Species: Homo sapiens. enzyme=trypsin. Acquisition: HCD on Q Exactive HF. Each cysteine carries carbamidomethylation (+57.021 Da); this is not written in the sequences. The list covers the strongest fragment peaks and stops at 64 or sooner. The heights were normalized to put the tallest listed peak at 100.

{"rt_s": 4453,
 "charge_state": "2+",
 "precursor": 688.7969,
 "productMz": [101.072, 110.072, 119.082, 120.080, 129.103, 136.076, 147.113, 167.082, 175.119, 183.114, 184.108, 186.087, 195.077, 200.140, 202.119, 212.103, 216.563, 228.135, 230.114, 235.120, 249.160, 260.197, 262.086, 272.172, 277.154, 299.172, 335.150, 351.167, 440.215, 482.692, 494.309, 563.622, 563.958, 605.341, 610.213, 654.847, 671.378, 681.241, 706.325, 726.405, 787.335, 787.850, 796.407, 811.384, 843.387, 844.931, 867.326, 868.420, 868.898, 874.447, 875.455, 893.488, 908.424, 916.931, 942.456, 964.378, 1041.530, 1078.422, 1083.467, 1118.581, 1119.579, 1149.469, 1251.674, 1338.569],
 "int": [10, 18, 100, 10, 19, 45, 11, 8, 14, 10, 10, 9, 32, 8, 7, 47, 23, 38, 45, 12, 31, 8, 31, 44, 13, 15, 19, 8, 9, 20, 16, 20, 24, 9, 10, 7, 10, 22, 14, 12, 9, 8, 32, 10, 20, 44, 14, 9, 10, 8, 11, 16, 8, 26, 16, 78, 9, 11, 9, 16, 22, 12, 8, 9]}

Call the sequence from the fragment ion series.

The precursor has m/z 688.7969 and charge 2+, which gives a neutral mass of 1375.579 Da.

From the C-terminus, the y series, with water plus one proton (19.018) as its origin:
y1 175.119: +156.101 = R
y2 335.150: +160.031 = C(+57.02)
y4 610.213: +275.063 = tentatively C(+57.02) + D, order unknown
y5 681.241: +71.028 = A
y6 867.326: +186.085 = W
y7 964.378: +97.052 = P
y8 1078.422: +114.044 = N
y9 1149.469: +71.047 = A
Whole peptide (MH+) minus the last y ion: 227.12 = tentatively L/I + N, or Q + V, order unknown

Starting from a proton (1.007), the b series reads from the N-terminus:
b2 228.135: +227.128 = tentatively A + R, or L/I + N, or Q + V, order unknown
b3 299.172: +71.037 = A

Result: [227.128]ANPWA[275.063]CR, incomplete where a mass is shown.

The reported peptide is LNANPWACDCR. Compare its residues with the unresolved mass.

- LN: calculated 227.127, observed 227.128
- C(cam)D: calculated 275.058, observed 275.063
Its calculated mass is 1375.576 Da, and the precursor gives 1375.579.

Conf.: 0.99
Peak annotations: y1 175.119; a2 200.140; b2 228.135; b3 299.172; y2 335.150; y7 2+ 482.692; y4 610.213; y5 681.241; y6 867.326; y7 964.378; y8 1078.422; y9 1149.469